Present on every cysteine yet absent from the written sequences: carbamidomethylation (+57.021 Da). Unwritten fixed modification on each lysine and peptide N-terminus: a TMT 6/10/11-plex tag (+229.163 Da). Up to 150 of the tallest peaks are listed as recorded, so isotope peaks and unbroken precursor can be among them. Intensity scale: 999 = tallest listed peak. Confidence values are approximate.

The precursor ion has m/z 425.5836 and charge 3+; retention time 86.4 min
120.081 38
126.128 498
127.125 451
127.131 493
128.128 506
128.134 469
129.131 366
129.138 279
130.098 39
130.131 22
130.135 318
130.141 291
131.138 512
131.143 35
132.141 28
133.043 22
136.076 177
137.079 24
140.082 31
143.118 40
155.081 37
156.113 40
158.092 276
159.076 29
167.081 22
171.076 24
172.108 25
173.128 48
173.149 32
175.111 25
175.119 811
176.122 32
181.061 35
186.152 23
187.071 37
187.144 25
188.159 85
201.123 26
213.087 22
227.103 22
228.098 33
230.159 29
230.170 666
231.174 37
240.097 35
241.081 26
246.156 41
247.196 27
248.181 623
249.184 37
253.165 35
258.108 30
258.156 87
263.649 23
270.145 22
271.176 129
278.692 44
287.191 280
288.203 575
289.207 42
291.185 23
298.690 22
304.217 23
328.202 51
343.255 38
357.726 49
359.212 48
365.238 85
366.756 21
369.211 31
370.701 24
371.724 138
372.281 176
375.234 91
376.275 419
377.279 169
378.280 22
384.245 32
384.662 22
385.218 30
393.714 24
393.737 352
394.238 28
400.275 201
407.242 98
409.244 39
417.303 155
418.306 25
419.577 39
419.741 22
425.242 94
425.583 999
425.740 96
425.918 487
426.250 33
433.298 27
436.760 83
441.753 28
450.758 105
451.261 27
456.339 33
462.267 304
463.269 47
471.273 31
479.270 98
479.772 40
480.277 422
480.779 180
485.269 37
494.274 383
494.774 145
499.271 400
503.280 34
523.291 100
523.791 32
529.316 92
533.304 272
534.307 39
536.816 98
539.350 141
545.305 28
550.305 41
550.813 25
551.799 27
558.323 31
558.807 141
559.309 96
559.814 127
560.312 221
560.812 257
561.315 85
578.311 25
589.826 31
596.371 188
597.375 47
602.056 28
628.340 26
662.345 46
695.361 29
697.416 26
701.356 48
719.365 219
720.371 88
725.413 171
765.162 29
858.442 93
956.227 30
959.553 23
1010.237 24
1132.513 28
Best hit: GLRGEASSLR
Certainty: very strong
Formula: C50[13C]4H96N17[15N]O17; Error: -1.2 ppm; Share of listed intensity explained: 64%; Source protein: Hexokinase-3 (HK3, P52790); Location: 511-520; Order taken from the database: none
Explained peaks: 126.128: reporter ion; 127.125: reporter ion; 127.131: reporter ion; 128.128: reporter ion; 128.134: reporter ion; 129.131: reporter ion; 129.138: reporter ion; 130.131: reporter ion; 130.135: reporter ion; 130.141: reporter ion; 131.138: reporter ion; 131.143: reporter ion; 132.141: reporter ion isotope; 158.092: y_1-NH3; 159.076: internal AS; 173.128: internal SL-CO; 175.119: y_1; 176.122: y_1 isotope; 187.071: internal GE; 201.123: internal SL; 230.170: tag ion; 231.174: tag ion isotope; 240.097: internal GEA-H2O; 258.108: internal GEA; 271.176: y_2-NH3; 278.692: b_3++; 287.191: b_1; 288.203: y_2; 289.207: y_2 isotope; 298.690: b_4-NH3++; 371.724: b_5++; 372.281: a_2; 375.234: y_3; 400.275: b_2; 407.242: b_6++; 419.577: precursor-H2O+++; 425.583: precursor+++; 425.918: precursor+++ isotope; 426.250: precursor+++ 2nd isotope; 441.753: b_7-H2O++; 450.758: b_7++; 451.261: b_7++ isotope; 462.267: y_4; 463.269: y_4 isotope; 485.269: b_8-H2O++; 494.274: b_8++; 494.774: b_8++ isotope; 533.304: y_5; 534.307: y_5 isotope; 539.350: b_3-NH3; 596.371: b_4-NH3; 597.375: b_4-NH3 isotope; 662.345: y_6; 701.356: y_7-H2O; 719.365: y_7; 720.371: y_7 isotope; 725.413: b_5-NH3; 858.442: y_8-NH3

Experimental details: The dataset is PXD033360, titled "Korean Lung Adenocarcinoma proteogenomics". Sample from Homo sapiens. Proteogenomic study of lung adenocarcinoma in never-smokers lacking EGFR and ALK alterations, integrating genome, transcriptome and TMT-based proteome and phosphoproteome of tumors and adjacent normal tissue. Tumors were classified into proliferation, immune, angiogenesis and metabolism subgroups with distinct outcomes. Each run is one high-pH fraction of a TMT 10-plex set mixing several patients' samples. The proteins had been digested by trypsin. Spectra were recorded on Q Exactive using HCD fragmentation.